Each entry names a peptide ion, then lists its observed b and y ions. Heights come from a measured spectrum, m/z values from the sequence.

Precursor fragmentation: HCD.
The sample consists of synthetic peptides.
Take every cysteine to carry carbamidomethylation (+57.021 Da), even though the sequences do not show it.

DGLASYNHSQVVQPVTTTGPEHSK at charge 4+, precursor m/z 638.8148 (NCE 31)
147.11|91 = y1
173.06|33 = b2
234.14|1 = y2
286.14|75 = b3
286.14|75 = y8(3+)
327.66|4 = y6(2+)
357.18|35 = b4
385.20|7 = y11(3+)
428.71|5 = y8(2+)
444.21|38 = b5
500.25|20 = y4
577.30|45 = y11(2+)
586.77|11 = b11(2+)
597.30|8 = y5
611.31|15 = y17(3+)
636.30|9 = b12(2+)
641.33|2 = y12(2+)
654.32|25 = y6
700.33|1 = b13(2+)
721.32|5 = b7
748.86|7 = b14(2+)
755.37|29 = y7
756.37|20 = y21(3+)
856.42|46 = y8
858.37|7 = b8
899.44|4 = b17(2+)
957.46|100 = y9
978.48|2 = b19(2+)
1056.53|2 = y10
1073.46|3 = b10
1091.52|4 = b21(2+)
1153.58|71 = y11
1172.53|14 = b11
1271.60|3 = b12
1399.66|2 = b13

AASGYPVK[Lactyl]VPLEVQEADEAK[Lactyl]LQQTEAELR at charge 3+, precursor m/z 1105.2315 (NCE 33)
175.12|61 = y1
288.20|49 = y2
417.25|20 = y3
718.37|41 = y6
846.43|78 = y7
846.44|78 = b8
945.50|33 = b9
974.49|83 = y8
1087.57|100 = y9
1287.69|57 = y10
1358.73|33 = y11

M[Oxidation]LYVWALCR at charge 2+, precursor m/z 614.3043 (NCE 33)
175.12|100 = y1
261.13|45 = b2
424.19|38 = b3
705.35|10 = y5

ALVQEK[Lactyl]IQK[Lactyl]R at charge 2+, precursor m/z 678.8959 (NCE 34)
175.12|27 = y1
185.13|70 = b2
284.20|13 = b3
375.24|24 = y2
408.75|3 = y5(2+)
412.26|2 = b4
473.27|1 = y6(2+)
503.29|54 = y3
537.30|5 = y7(2+)
541.30|4 = b5
586.84|2 = y8(2+)
616.38|55 = y4
741.41|4 = b6
816.49|62 = y5
854.50|1 = b7
945.54|99 = y6
1073.59|100 = y7
1172.66|41 = y8

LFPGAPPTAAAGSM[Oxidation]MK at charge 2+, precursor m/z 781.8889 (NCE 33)
147.11|9 = y1
261.16|4 = b2
278.15|3 = y2
358.21|1 = b3
415.23|1 = b4
486.27|3 = b5
490.73|9 = y10(2+)
539.26|100 = y11(2+)
569.24|5 = y5
574.78|2 = y12(2+)
640.28|5 = y6
651.81|22 = y14(2+)
711.32|5 = y7
725.35|1 = y15(2+)
781.42|13 = b8
782.35|6 = y8
883.40|4 = y9
980.45|18 = y10
1077.51|38 = y11
1148.54|3 = y12
1205.57|4 = y13
1302.62|6 = y14